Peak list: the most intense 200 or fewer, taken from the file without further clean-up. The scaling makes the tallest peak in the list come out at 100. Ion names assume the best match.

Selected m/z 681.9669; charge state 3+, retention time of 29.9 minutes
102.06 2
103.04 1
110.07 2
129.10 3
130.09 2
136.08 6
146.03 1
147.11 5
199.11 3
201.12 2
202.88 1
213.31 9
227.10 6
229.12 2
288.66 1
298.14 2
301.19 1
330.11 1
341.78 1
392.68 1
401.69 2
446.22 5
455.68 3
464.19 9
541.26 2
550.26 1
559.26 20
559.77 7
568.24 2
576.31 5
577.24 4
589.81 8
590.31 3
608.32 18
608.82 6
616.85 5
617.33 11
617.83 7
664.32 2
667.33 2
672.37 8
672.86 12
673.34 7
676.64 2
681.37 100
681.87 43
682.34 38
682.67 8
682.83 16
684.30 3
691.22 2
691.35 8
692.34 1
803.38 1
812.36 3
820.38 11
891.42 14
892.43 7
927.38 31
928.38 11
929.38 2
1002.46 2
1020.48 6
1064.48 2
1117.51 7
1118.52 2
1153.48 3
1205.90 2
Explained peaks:
102.06: Imm-E
129.10: y1-H2O
130.09: y1-NH3
136.08: Imm-Y
147.11: y1
199.11: internal-PE-CO
227.10: internal-PE
288.66: y5²⁺
298.14: internal-PEA
401.69: y7-H2O²⁺
446.22: y8²⁺
455.68: b7-NH3²⁺
464.19: b7²⁺
550.26: y10-H2O²⁺
559.26: y10²⁺
568.24: b9-H2O²⁺
576.31: y5
577.24: b9²⁺
684.30: b5
691.35: y6
812.36: b6
820.38: y7
891.42: y8
892.43: y8+i
927.38: b7
928.38: b7+i
929.38: b7+2i
1002.46: y9-H2O
1020.48: y9
1117.51: y10
1118.52: y10+i
1153.48: b9
Shortlist:
  YCRFNQDPEAEDEGRSK, 99%
Formula: C84H126N26O32S
Monoisotopic mass: 2042.8752 Da
Intensity explained: 36%
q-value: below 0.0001
Source protein: Arginyl-tRNA--protein transferase 1 (Ate1, Q9Z2A5)
Position in protein: 448-464
Species: Mus musculus
Observed mass: 2042.879 Da

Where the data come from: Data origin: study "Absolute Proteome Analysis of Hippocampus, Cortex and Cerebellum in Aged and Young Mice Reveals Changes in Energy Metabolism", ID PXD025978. Species sampled: Mus musculus. Experimental condition: strain: C57BL/10J; extract: SDS lysate, MED FASP LysC and trypsin digest. The digestion used trypsin. Measured on Q Exactive HF (HCD).